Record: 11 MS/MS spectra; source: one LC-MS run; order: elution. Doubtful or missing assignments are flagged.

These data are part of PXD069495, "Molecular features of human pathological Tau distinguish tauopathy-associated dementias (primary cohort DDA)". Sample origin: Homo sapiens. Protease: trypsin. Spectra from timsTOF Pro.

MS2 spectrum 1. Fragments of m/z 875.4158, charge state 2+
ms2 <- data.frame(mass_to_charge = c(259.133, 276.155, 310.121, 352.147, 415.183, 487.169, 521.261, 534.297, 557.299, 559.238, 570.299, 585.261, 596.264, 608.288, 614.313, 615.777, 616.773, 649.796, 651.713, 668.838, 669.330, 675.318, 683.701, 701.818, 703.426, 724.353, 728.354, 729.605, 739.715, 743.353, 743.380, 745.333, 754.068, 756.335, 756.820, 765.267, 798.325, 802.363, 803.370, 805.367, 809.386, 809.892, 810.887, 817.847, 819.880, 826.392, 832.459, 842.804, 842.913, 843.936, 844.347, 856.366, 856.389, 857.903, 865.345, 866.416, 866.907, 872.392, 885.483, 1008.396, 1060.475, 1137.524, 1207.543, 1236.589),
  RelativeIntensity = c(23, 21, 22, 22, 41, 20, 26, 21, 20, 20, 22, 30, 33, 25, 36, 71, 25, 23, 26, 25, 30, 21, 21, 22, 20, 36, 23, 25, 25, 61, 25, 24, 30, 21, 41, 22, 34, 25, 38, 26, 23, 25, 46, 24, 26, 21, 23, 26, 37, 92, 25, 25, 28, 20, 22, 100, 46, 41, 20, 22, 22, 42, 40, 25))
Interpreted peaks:
parent-18^2	866.416
b11^2	615.777
b7	743.353
parent-17^2	866.907
y14^2	810.887
b4	415.183
b8	872.392
y10	1207.543
b6	614.313
b14^2	802.363
y2-17	259.133
y2	276.155
Likeliest peptide: EGVEKAEETEQMIEK, very high
Explained intensity: 28%
Bonds covered: 9 of 14
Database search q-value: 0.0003
Residues whose order the peaks leave open: G2-E4, T9-Q11, M12-I13

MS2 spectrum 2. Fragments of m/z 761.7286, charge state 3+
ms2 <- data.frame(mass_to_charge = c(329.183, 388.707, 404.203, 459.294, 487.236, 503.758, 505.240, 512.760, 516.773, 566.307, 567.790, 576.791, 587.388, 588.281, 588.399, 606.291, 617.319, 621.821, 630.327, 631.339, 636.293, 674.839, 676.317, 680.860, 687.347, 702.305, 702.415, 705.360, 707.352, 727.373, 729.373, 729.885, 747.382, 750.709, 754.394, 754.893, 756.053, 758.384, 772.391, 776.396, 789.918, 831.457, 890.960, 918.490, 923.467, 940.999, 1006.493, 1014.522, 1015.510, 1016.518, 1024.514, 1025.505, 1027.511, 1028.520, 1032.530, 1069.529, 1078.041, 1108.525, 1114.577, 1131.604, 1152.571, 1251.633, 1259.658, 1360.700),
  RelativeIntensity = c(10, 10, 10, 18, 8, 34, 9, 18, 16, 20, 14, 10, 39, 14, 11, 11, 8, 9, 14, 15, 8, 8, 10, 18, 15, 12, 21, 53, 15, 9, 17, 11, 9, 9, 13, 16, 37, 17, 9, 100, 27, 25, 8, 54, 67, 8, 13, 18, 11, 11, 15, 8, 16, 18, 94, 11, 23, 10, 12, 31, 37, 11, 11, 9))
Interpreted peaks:
b7	776.396
y10	1032.530
b8	923.467
y9	918.490
b6	705.360
y6	587.388
parent-17^3	756.053
b10	1152.571
b9-18^2	503.758
y11	1131.604
y15^2	789.918
y8	831.457
y20^2	1078.041
y7	702.415
y11^2	566.307
b9^2	512.760
y13^2	680.860
y5	459.294
y10-18	1014.522
b7-18	758.384
y14^2 isotope	754.893
y10^2	516.773
y19^2	1027.511
b9	1024.514
b6-18	687.347
b5-18	588.281
b10-18^2	567.790
y12^2	630.327
b9-18	1006.493
y14^2	754.394
y11-17	1114.577
y20-17^2	1069.529
b11	1251.633
y12	1259.658
y10-17 isotope	1016.518
b5	606.291
y10-17	1015.510
b3	404.203
b7^2	388.707
b10^2	576.791
internal TQV	329.183
b4	505.240
y12-17^2	621.821
y13	1360.700
b12-17^2	674.839
b11-18^2	617.319
b4-18	487.236
Likeliest peptide: KTC(pam)TTVAFTQVNSEDKGALAK, very high
Explained intensity: 85%
Bonds covered: 16 of 20
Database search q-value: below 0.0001
Residues whose order the peaks leave open: G17-K21

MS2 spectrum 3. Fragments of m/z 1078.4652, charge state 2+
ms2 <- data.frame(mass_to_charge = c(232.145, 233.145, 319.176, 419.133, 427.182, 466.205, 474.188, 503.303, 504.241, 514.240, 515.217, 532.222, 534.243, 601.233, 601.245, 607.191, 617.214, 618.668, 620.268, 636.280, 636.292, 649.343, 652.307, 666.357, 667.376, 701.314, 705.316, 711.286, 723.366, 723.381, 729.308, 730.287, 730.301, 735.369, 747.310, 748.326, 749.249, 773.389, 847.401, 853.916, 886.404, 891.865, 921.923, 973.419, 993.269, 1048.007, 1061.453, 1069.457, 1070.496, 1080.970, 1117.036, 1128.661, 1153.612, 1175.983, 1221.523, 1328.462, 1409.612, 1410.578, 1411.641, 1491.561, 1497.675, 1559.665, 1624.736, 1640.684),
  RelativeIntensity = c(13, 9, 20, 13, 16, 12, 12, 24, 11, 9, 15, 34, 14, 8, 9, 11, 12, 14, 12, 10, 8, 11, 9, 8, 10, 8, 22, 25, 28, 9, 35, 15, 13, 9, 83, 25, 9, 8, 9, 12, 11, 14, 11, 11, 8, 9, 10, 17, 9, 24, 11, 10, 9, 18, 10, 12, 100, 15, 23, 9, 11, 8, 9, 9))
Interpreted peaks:
y13	1409.612
b7	747.310
b7-18	729.308
b5	532.222
y5	503.303
y13^2	705.316
y3	319.176
parent-18^2	1069.457
b7-17	730.287
b4	419.133
y2	232.145
b9	973.419
b6-18	601.245
y7	723.381
y15	1624.736
y6	666.357
Likeliest peptide: SESDLSQPESDEEGYALSGR, high
Explained intensity: 42%
Bonds covered: 9 of 19
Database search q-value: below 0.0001
Residues whose order the peaks leave open: S1-D4, S6-Q7, P8-E9, S10-E13, A16-L17, G19-R20

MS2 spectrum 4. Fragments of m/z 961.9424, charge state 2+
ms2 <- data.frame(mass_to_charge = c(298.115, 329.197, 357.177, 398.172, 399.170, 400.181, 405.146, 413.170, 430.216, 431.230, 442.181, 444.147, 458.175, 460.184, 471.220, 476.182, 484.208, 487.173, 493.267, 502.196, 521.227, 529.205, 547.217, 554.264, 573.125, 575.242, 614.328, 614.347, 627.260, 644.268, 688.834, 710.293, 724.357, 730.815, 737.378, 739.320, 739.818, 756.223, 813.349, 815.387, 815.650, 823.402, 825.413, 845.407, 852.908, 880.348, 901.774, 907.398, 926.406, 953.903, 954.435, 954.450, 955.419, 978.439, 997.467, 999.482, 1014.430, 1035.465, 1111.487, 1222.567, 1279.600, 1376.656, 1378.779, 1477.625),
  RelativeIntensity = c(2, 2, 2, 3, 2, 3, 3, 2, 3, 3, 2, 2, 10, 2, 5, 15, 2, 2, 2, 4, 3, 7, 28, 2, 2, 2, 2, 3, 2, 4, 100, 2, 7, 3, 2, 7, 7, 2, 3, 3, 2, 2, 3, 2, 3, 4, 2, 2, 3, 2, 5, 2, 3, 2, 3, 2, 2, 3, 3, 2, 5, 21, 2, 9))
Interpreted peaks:
y13^2	688.834
b6	547.217
y13	1376.656
b5	476.182
b5-18	458.175
y14^2	724.357
b6-18	529.205
y12	1279.600
b7	644.268
b4	405.146
y17^2	852.908
b10	926.406
y9	997.467
y3	329.197
y7	823.402
y10-18^2	554.264
Likeliest peptide: SMADAAPPGQSSSPFYGPR, high
Explained intensity: 61%
Bonds covered: 8 of 18
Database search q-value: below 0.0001
Residues whose order the peaks leave open: S1-M2, A3-D4, P8-Q10, S13-Y16, G17-R19

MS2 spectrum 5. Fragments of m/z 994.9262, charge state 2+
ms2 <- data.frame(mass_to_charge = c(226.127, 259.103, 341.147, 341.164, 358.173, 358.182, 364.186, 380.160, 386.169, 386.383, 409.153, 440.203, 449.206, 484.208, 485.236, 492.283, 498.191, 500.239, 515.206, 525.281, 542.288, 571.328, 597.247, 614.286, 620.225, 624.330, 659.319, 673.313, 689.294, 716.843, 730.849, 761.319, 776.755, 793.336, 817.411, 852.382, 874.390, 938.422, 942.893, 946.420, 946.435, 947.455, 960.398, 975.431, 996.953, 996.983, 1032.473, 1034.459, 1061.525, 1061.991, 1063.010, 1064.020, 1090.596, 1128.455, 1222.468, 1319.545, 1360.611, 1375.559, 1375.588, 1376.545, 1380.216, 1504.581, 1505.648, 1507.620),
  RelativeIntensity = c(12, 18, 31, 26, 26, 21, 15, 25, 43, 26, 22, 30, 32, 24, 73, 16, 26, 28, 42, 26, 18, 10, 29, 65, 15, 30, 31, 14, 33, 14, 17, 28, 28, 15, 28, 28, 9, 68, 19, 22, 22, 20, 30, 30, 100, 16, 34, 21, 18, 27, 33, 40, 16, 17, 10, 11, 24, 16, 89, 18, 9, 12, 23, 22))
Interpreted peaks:
y12	1375.588
b5	485.236
b6	614.286
b4	386.169
y9	1032.473
b6-17	597.247
a4	358.173
a3	259.103
y14-18^2	793.336
b13	1319.545
y7	874.390
Likeliest peptide: DGNVVEPDMSAGFC(pam)PDHK, high
Explained intensity: 24%
Bonds covered: 6 of 17
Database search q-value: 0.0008
Residues whose order the peaks leave open: D1-V4, P7-M9, S10-A11, G12-F13, C14-K18

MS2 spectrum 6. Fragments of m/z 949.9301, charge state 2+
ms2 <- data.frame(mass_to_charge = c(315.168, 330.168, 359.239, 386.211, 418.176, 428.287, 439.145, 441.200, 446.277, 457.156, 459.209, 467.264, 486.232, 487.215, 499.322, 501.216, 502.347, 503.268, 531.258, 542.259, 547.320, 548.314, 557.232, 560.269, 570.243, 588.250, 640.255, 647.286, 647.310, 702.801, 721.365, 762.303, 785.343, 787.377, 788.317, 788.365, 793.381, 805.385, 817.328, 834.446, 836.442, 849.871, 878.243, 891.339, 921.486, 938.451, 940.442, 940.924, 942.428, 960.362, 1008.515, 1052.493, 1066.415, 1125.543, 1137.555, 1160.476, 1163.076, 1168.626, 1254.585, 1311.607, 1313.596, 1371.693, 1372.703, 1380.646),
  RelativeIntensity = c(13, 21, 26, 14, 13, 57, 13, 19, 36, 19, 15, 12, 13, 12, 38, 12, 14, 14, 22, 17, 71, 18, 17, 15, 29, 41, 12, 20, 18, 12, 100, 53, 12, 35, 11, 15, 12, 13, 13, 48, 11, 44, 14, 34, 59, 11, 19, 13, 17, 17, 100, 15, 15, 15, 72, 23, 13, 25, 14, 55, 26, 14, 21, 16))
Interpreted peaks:
y9	1008.515
y6	721.365
y10	1137.555
y5	547.320
y8	921.486
y11	1311.607
b6	762.303
y7	834.446
y14^2	849.871
b5	588.250
y4	446.277
b7	891.339
b5-18	570.243
y3	359.239
b10-18	1160.476
b3	330.168
b4-18	441.200
y11-18^2	647.310
b8-18	960.362
y10-18^2	560.269
b4	459.209
parent-18^2	940.924
internal LEEE	501.216
y13^2	785.343
Likeliest peptide: SLEEEC(pam)ESSLC(pam)TSALR, very high
Explained intensity: 57%
Bonds covered: 12 of 15
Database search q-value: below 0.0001
Residues whose order the peaks leave open: S1-L2, A14-R16

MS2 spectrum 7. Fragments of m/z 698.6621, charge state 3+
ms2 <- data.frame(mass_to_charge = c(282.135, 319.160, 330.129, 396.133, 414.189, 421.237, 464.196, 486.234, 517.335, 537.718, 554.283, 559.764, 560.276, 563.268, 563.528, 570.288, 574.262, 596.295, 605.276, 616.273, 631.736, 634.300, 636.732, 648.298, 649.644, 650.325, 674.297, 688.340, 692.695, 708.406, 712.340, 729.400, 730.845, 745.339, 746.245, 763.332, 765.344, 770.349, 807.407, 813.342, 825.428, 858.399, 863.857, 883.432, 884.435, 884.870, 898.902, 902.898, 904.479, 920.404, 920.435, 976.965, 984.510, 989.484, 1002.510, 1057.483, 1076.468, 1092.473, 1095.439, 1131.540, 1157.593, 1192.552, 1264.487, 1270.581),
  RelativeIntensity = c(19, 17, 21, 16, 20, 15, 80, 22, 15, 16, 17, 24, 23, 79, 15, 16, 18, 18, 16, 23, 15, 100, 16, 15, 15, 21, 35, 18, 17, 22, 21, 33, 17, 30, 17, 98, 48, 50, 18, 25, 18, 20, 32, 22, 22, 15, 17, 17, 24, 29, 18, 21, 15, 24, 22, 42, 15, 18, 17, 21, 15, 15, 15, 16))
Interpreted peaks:
y5	634.300
y6	763.332
y3	464.196
y4	563.268
y6-18	745.339
b7	708.406
b9	1002.510
internal EEA	330.129
b10	1131.540
y4^2	282.135
y9	1092.473
b13^2	730.845
b9-18	984.510
Likeliest peptide: AAILTTHYMEEAEAVC(pam)DR, high
Explained intensity: 34%
Bonds covered: 7 of 17
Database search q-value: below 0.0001
Residues whose order the peaks leave open: A1-H7, Y8-M9, E11-A12, C16-R18
Probably co-isolated: HFIEQGINVC(pam)LC(pam)QSYAK, 3+, precursor 699.01. Ions: b6 712.340, y6 770.349, b7 825.428, y7 883.432, y8 1057.483

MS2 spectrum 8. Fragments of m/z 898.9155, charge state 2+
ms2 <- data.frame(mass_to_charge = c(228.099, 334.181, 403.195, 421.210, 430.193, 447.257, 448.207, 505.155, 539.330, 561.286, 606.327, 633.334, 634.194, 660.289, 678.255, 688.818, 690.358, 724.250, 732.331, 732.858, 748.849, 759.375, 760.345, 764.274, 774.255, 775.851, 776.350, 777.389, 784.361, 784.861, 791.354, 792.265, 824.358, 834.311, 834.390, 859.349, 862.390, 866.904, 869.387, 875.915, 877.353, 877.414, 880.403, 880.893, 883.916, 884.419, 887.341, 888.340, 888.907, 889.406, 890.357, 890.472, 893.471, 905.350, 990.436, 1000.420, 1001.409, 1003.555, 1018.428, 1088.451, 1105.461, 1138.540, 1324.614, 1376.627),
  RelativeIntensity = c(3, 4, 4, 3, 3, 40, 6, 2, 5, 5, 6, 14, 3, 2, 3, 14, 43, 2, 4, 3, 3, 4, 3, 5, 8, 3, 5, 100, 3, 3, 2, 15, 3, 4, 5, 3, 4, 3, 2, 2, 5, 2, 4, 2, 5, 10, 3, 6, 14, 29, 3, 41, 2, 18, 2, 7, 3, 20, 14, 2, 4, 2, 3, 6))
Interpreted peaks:
y12^2	688.818
y4	448.207
y12	1376.627
b7	776.350
y5	561.286
b4-18	403.195
y13^2	732.331
b3	334.181
y4-18	430.193
y14^2	775.851
b4	421.210
Likeliest peptide: FVSSPEEVM(ox)DVIDEGK, high
Explained intensity: 10%
Bonds covered: 6 of 15
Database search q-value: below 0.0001
Residues whose order the peaks leave open: F1-V2, P5-E7, V8-V11, D13-K16

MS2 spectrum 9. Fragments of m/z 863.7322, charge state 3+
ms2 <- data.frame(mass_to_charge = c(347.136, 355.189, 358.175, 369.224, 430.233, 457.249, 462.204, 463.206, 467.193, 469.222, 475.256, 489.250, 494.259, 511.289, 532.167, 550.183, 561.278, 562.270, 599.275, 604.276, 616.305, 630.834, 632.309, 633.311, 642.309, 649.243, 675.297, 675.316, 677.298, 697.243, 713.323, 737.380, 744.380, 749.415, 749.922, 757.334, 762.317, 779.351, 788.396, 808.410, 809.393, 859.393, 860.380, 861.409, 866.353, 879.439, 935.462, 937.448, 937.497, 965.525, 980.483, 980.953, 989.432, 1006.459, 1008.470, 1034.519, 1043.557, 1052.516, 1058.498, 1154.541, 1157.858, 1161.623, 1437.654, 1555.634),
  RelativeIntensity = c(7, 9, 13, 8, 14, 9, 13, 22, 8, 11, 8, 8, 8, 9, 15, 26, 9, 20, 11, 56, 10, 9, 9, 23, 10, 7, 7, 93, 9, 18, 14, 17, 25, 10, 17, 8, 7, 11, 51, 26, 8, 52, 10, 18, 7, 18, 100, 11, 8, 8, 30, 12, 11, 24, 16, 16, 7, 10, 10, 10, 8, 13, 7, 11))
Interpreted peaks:
y8	935.462
y6	675.316
y5	604.276
b7	859.393
y7	788.396
b6	744.380
b8	1006.459
y9	1034.519
y4	430.233
b13	1555.634
b8-17	989.432
b5-17	599.275
b5	616.305
internal DVFI	475.256
internal DFFG	467.193
Likeliest peptide: QVTC(pam)LQDFFGDDDVFIAC(pam)GPEK, high
Explained intensity: 45%
Bonds covered: 10 of 21
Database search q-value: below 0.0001
Residues whose order the peaks leave open: Q1-L5, F9-D13, G19-K22

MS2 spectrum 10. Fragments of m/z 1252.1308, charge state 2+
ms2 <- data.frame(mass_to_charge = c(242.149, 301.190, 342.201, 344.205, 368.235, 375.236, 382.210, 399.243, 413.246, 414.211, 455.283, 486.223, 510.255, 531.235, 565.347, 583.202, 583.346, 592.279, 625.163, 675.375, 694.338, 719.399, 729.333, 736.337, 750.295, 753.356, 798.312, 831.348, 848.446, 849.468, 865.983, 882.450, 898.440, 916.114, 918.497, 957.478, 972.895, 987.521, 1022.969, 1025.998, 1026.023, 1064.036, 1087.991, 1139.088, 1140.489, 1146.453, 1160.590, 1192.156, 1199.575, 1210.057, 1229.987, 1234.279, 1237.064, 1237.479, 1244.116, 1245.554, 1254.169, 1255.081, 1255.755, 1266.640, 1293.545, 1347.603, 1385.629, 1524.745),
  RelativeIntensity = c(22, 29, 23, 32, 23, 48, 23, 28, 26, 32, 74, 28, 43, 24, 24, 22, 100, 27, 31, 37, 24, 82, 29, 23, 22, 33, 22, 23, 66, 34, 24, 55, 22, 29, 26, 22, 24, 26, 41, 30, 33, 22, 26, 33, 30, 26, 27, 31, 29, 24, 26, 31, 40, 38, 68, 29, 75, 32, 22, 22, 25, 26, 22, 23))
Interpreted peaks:
b5	583.346
b4	455.283
y8	848.446
y3	375.236
b3	342.201
b13-18	1524.745
b11-18	1266.640
Likeliest peptide: LDIIQPLSETC(pam)EEISSDALTVR, low

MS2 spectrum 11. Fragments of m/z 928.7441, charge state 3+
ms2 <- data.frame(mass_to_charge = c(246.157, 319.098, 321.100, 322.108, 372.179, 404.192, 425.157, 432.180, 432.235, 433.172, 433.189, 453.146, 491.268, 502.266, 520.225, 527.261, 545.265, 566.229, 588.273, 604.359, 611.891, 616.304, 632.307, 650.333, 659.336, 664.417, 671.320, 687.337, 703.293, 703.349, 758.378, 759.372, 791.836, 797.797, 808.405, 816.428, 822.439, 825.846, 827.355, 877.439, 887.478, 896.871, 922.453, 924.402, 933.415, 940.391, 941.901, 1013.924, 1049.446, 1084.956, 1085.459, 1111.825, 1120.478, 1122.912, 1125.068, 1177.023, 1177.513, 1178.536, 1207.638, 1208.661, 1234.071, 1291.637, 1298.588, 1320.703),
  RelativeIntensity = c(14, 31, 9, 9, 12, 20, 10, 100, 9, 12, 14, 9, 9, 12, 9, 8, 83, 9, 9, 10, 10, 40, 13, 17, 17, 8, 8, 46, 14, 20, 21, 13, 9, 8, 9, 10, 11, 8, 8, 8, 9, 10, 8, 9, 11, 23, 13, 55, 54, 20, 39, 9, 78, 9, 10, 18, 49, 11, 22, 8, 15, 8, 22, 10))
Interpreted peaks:
b3	432.180
b4	545.265
y22^2	1120.478
y19^2	1013.924
y20^2	1049.446
b6	687.337
b5	616.304
y21^2 isotope	1085.459
b2	319.098
y18^2	940.391
b7	758.378
a3	404.192
y21^2	1084.956
y23^2	1177.023
y13^2	703.293
y2	246.157
y17^2	896.871
b4-18	527.261
y15^2	825.846
Likeliest peptide: (ac)-M(ox)ELLAAAFSAAC(pam)AVDHDSSTSESDAR, high
Explained intensity: 56%
Bonds covered: 11 of 25
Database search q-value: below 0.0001
Residues whose order the peaks leave open: M1-E2, C12-A13, V14-D24, A25-R26